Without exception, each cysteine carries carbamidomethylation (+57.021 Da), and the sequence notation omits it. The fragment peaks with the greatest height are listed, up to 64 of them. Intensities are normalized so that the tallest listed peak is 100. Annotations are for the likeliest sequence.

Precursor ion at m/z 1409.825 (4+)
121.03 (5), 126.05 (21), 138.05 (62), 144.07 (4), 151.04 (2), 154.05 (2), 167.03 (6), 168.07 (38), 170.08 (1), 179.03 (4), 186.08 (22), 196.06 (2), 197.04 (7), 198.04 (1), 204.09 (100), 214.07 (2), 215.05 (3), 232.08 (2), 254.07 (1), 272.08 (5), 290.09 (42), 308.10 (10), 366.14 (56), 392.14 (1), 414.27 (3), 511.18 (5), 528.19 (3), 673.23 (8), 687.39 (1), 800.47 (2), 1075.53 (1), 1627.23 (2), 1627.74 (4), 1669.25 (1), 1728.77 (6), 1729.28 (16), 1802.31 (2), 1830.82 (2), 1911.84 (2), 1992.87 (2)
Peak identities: none made
Call: unassigned

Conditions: Species: Mus musculus. Experimental condition: material: blood plasma. Cleaved with trypsin. The peptide ions were fragmented by HCD.